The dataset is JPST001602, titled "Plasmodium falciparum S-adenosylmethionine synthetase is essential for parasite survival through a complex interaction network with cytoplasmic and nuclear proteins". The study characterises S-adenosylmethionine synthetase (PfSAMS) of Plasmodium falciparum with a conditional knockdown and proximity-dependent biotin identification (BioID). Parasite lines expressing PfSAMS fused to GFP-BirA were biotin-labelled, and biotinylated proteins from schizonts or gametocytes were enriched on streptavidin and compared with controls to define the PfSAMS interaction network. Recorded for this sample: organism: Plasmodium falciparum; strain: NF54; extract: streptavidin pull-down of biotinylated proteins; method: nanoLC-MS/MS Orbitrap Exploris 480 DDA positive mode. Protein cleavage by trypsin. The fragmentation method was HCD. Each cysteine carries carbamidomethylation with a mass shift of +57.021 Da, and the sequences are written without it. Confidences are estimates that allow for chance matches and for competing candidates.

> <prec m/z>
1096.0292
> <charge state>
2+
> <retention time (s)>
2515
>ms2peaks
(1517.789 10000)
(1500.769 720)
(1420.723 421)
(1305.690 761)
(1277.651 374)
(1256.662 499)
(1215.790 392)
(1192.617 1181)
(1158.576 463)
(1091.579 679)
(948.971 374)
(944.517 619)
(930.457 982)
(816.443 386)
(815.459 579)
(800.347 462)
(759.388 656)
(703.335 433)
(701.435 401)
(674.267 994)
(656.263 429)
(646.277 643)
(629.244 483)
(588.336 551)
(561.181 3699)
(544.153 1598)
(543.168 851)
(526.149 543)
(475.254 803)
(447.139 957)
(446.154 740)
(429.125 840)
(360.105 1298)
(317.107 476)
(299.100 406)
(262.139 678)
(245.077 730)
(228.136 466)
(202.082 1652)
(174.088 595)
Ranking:
#1 NSDEDIPDITFENLLNVDK: 0.99
Elemental formula: C94H147N23O37; Mass error: +5.0 ppm; Backbone bonds with an ion: 14 of 18; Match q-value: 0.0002; Observed mass: 2190.044 Da; Order taken from the database: N1-S2, N13-L14, N16-V17, D18-K19
Peak identities: 174.088 a2 | 202.082 b2 | 228.136 int. NL | 245.077 int. DE | 262.139 y2 | 299.100 b3-18 | 317.107 b3 | 360.105 int. DED | 429.125 b4-17 | 446.154 b4 | 447.139 int. SDED | 475.254 y4 | 543.168 b5-18 | 544.153 b5-17 | 561.181 b5 | 588.336 y5 | 656.263 b6-18 | 674.267 b6 | 759.388 y13^2 | 815.459 y7 | 944.517 y8 | 1091.579 y9 | 1192.617 y10 | 1305.690 y11 | 1420.723 y12 | 1500.769 y13-17 | 1517.789 y13